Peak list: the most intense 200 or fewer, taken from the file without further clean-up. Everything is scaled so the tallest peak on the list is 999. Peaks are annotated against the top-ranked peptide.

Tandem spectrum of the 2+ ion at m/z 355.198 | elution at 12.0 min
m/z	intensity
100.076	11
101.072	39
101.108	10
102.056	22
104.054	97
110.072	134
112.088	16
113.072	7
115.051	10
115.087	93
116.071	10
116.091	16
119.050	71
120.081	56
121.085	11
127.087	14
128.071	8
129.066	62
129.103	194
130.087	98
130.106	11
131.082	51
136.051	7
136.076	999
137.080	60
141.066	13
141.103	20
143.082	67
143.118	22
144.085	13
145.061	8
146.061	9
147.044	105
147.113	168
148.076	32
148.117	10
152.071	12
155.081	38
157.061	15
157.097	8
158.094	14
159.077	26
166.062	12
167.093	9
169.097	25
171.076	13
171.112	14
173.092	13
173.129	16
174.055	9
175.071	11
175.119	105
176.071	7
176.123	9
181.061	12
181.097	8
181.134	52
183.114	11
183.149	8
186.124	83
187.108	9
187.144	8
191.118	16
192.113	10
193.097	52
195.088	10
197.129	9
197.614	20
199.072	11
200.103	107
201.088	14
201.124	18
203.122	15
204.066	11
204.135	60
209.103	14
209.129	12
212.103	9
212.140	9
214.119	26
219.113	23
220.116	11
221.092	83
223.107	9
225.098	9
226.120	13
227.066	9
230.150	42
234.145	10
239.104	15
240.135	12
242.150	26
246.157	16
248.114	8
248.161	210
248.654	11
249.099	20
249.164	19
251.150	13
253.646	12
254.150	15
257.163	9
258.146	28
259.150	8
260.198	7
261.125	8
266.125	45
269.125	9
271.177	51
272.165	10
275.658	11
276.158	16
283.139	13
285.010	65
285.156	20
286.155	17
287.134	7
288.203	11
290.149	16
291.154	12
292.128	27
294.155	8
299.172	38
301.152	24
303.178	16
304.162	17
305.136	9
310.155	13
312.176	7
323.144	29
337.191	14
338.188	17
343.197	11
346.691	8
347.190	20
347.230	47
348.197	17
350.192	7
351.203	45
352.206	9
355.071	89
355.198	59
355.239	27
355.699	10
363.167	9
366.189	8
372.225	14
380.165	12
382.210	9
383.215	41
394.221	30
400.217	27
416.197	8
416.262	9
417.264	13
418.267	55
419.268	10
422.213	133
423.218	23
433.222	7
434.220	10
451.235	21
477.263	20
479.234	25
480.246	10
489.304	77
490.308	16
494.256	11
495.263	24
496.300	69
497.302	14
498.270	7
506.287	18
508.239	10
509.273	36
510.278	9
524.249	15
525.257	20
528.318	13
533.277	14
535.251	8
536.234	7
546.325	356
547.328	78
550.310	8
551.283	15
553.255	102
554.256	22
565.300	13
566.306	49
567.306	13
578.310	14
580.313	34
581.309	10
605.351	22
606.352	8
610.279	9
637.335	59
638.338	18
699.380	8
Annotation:
147.113: y1 +K
248.161: y2 +T
347.230: y3 +V
418.267: y4 +A
489.304: y5 +A
546.325: y6 +G
221.092: b2 +YG
292.128: b3 +A
363.167: b4 +A
129.103: y1-H2O
130.087: y1-NH3
230.150: y2-H2O
201.124: y4-NH3++
528.318: y6-H2O
193.097: a2
355.198: p++
101.072: int(GA-CO)
115.087: int(AA-CO)
129.066: int(GA)
143.082: int(AA)
143.118: int(AV-CO)
171.112: int(AV)
200.103: int(GAA)
242.150: int(AAV)
299.172: int(GAAV)
343.197: int(AAVT)
101.108: immonium K
136.076: immonium Y
116.091: int(AA-CO) iso1
130.106: y1-H2O iso1
137.080: immonium Y iso1
144.085: int(AA) iso1
148.117: y1 iso1
249.164: y2 iso1
355.699: p++ iso1
419.268: y4 iso1
490.308: y5 iso1
547.328: y6 iso1
Candidate sequences: {"YGAAVTK": 0.99}
Calculated mass: 708.3806 Da
Matched intensity: 48%
Bond coverage: 6 of 6
Taxon: Homo sapiens
Neutral mass: 708.381 Da

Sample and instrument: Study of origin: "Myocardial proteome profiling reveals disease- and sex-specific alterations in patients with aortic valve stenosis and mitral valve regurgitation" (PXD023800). The analysed material came from Homo sapiens. The sample: run type: pooled QC; method: Q Exactive HF-X, label-free data-dependent acquisition, unfractionated. The sample was digested using trypsin. The peptide ions were fragmented by HCD.